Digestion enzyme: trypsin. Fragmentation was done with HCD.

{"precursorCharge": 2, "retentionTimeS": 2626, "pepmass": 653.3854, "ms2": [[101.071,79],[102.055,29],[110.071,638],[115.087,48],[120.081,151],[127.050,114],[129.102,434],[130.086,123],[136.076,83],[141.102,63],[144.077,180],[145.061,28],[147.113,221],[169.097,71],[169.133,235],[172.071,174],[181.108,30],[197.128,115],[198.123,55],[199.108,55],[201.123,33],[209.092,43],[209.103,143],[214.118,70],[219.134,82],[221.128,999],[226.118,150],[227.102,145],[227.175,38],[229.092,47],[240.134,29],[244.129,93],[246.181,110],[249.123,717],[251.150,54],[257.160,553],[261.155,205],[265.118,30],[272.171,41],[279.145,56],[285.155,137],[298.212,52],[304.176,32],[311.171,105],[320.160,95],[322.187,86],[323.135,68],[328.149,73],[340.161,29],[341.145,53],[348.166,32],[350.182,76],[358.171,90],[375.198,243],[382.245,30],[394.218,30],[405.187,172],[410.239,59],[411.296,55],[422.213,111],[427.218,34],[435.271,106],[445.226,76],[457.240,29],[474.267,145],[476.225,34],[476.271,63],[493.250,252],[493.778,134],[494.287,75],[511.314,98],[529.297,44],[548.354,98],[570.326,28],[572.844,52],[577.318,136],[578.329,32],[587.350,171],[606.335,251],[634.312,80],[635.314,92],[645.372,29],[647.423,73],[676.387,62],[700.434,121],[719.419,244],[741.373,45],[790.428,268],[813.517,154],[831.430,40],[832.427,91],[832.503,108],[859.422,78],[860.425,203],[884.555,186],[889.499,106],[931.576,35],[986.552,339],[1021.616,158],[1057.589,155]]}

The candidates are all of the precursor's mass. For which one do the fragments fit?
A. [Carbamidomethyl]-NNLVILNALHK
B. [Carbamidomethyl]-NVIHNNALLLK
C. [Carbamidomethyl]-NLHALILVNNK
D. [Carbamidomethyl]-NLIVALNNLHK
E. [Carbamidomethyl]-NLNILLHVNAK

C, which is [Carbamidomethyl]-NLHALILVNNK.

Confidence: high
Peak assignments: 110.071 (immonium H), 129.102 (y1-H2O), 130.086 (y1-NH3), 144.077 (a1), 147.113 (y1), 172.071 (b1), 244.129 (y2-NH3), 257.160 (a2), 261.155 (y2), 285.155 (b2), 298.212 (int(ALI)), 322.187 (int(LHA)), 358.171 (y3-NH3), 375.198 (y3), 394.218 (a3), 405.187 (b3-NH3), 411.296 (int(ALIL)), 422.213 (b3), 435.271 (int(LHAL)), 457.240 (y4-NH3), 474.267 (y4), 476.225 (b4-NH3), 493.250 (b4), 511.314 (y9 2+), 570.326 (y5-NH3), 587.350 (y5), 606.335 (b5), 700.434 (y6), 719.419 (b6), 813.517 (y7), 832.503 (b7), 884.555 (y8), 931.576 (b8), 1021.616 (y9)